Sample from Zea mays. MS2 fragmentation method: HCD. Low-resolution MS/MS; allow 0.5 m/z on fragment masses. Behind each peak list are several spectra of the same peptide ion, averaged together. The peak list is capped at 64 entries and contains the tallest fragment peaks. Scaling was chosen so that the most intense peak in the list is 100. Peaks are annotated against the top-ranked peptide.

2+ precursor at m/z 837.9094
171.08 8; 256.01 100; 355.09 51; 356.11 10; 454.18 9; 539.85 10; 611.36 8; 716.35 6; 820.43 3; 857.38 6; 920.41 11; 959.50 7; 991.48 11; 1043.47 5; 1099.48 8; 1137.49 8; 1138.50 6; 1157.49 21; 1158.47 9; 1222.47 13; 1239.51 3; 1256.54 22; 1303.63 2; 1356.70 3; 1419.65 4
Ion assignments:
m/z 716.35: y6+
m/z 920.41: y8+ +GM[+15.9949]
m/z 991.48: y9+ +A
m/z 611.36: y11++ +DD
m/z 1419.65: y13+ +VV
m/z 256.01: b3+ +[+42.0106]-AAA
m/z 355.09: b4+ +V
m/z 454.18: b5+ +V
m/z 959.50: b10+
m/z 1303.63: y12-NH3+
m/z 356.11: b4+ M+1
Matches:
- [+42.0106]-AAAVVDDAGM[+15.9949]DAVQKR (90%)
Modified residues: acetylation on the N-terminus and oxidation on M10; Calculated monoisotopic mass: 1673.8043 Da; Intensity explained: 64%; Bond coverage: 6 of 15